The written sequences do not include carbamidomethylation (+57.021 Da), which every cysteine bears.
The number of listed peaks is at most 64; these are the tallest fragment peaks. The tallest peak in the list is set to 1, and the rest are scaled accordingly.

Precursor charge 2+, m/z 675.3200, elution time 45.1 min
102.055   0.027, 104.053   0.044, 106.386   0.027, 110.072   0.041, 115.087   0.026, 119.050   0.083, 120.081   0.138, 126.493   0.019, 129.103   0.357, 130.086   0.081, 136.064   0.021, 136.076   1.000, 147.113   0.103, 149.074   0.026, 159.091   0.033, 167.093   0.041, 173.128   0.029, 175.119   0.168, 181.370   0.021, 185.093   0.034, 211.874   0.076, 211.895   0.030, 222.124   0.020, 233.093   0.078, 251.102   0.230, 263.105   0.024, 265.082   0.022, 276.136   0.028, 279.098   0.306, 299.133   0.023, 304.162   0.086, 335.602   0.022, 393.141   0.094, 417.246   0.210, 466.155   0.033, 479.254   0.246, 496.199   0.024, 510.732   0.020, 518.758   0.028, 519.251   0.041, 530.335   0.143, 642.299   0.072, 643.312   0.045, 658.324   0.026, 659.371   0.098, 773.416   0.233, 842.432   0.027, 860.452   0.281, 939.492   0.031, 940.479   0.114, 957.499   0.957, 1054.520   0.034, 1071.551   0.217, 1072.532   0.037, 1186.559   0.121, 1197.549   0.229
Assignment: YDNPSNEILER
Certainty: very strong, 99%
Theoretical neutral mass: 1348.6259 Da | Cleavages seen: 10 of 10 | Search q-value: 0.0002
Peak annotations: 136.076 [Imm-Y] | 957.499 [y(8)] | 279.098 [b(2)] | 860.452 [y(7)] | 479.254 [y(8)²⁺] | 773.416 [y(6)] | 251.102 [a(2)] | 1071.551 [y(9)] | 417.246 [y(3)] | 175.119 [y(1)] | 530.335 [y(4)] | 1186.559 [y(10)] | 940.479 [y(8)-NH3] | 659.371 [y(5)] | 393.141 [b(3)] | 304.162 [y(2)] | 1054.520 [y(9)-NH3] | 185.093 [internal-PS] | 939.492 [y(8)-H2O] | 842.432 [y(7)-H2O] | 102.055 [Imm-E] | 299.133 [internal-NPS]

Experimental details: Species: Clostridioides difficile 630. Protein cleavage by trypsin. Tandem mass spectra were obtained on Q Exactive HF by means of HCD fragmentation.